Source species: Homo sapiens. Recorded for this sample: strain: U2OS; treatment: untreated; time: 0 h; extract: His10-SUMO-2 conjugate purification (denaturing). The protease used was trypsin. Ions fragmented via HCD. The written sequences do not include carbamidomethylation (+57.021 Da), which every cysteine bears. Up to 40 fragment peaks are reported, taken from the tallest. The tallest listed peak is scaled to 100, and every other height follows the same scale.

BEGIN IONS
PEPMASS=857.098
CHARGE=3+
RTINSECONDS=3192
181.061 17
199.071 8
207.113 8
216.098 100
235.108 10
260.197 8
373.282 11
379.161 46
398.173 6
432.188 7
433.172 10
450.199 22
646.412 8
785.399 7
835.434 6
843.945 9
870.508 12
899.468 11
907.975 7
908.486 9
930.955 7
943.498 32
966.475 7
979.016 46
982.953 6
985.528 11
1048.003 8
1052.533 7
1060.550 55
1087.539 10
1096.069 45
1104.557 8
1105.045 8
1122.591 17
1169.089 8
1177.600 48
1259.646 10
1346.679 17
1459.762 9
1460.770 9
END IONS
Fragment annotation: b2+ (216.098), y19++ (1060.550), y21++ (1177.600), y18++ (979.016), b3+ (379.161), y20++ (1096.069), y17++ (943.498), b4+ (450.199), y10+ (1122.591), y12+ (1346.679), y8+ (870.508), y3+ (373.282), y9+ (985.528), y16-NH3++ (899.468), y11+ (1259.646), int. YA (235.108), b4-NH3+ (433.172), y13+ M+1 (1460.770), y15++ (843.945), y13+ (1459.762), b2-NH3+ (199.071), int. YA-CO (207.113), y2+ (260.197), y21-NH3++ (1169.089), y6+ (646.412), b4-H2O+ (432.188), y16++ (907.975), y21+++ (785.399), y15-NH3++ (835.434), int. YAY (398.173)
Best candidate: SQYAYAAQNLLSHHDSHSSVILK
Probability correct: 0.99
Competing matches: none in contention
Modifications: none; Molecular formula: C113H173N33O36; Theoretical neutral mass: 2568.2721 Da; From protein: Cyclin-T1 (CCNT1, O60563); Observed mass: 2568.272 Da; Residues whose order the peaks leave open: S1-Q2, N9-L10, S16-H17, S18-V20, L22-K23